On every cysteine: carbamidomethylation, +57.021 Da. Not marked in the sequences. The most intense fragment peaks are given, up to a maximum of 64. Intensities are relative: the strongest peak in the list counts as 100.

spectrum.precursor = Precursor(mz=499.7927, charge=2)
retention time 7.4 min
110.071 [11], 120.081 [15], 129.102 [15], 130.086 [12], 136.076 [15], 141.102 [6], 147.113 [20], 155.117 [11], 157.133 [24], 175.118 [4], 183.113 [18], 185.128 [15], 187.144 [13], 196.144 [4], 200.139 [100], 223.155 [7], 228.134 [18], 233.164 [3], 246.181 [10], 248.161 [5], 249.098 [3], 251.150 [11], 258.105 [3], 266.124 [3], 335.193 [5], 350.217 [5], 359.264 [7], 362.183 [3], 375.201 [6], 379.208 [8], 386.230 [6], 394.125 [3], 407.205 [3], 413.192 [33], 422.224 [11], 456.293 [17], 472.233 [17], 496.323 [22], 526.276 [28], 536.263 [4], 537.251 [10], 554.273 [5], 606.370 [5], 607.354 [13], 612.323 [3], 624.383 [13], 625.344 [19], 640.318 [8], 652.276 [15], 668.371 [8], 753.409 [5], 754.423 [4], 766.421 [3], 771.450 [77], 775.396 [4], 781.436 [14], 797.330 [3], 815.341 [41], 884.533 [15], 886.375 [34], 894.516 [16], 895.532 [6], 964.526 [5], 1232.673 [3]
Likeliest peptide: NLFQHIVK (99%)
Modifications: none
Chemical formula: C47H75N13O11
Error: -0.1 ppm
Bond coverage: 7 of 7
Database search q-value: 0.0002
What each peak is:
mz,ion
110.071,immonium H
120.081,immonium F
129.102,y_1-H2O+
130.086,y_1-NH3+
147.113,y_1+
200.139,a_2+
223.155,internal HI-CO
228.134,b_2+
246.181,y_2+
251.150,internal HI
266.124,internal QH
350.217,internal HIV
359.264,y_3+
375.201,b_3+
379.208,internal QHI
386.230,y_6++
413.192,internal FQH
496.323,y_4+
526.276,internal LFQH
607.354,y_5-NH3+
612.323,a_5+
624.383,y_5+
640.318,b_5+
753.409,b_6+
754.423,y_6-NH3+
771.450,y_6+
884.533,y_7+

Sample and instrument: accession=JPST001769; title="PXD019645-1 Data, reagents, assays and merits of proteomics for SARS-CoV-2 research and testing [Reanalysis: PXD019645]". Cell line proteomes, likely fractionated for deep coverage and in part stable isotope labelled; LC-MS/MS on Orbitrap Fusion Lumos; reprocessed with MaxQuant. Digested with trypsin. Source instrument: Orbitrap Fusion Lumos.